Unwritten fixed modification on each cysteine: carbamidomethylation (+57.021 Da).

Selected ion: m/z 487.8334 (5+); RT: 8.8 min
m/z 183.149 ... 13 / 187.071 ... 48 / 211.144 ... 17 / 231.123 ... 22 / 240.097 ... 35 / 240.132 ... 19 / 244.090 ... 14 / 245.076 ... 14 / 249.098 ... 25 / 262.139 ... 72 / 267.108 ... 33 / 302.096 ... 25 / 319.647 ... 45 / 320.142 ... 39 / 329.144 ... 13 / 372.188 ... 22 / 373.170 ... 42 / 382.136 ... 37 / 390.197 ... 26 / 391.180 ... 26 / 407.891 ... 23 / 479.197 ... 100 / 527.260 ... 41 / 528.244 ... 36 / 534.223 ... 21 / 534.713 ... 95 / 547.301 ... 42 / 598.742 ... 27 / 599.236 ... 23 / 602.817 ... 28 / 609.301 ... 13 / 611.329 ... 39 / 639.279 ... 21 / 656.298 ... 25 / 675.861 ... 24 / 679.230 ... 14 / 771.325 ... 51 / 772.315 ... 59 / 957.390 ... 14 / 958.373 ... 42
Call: KVEKVKHEDQQ[Deamidated]QGEDEHQDK
How sure: 60%
Other possibilities: KVEKVKHEDQQQ[Deamidated]GEDEHQDK (25%)
These differ only in where the modification sits.
What each peak is (first sequence):
| m/z | ion |
|---|---|
| 187.07 | internal GE |
| 211.14 | b2-NH3 |
| 244.09 | internal DQ |
| 245.08 | internal ED |
| 249.10 | internal HE-H2O |
| 262.14 | y2 |
| 267.11 | internal HE |
| 302.10 | internal GED |
| 319.65 | y5-H2O²⁺ |
| 320.14 | y5-NH3²⁺ |
| 372.19 | y3-H2O |
| 373.17 | y3-NH3 |
| 382.14 | internal HED |
| 390.20 | y3 |
| 407.89 | b10³⁺ |
| 479.20 | y8²⁺ |
| 527.26 | y4 |
| 534.22 | y9-H2O²⁺ |
| 534.71 | y9-NH3²⁺ |
| 547.30 | b9²⁺ |
| 598.74 | y10-H2O²⁺ |
| 599.24 | y10-NH3²⁺ |
| 602.82 | b10-NH3²⁺ |
| 611.33 | b10²⁺ |
| 639.28 | y5-NH3 |
| 656.30 | y5 |
| 771.33 | y6 |
| 957.39 | y8 |

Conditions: Biological source: Homo sapiens. Sample details: material: breast milk. Fragmentation | HCD.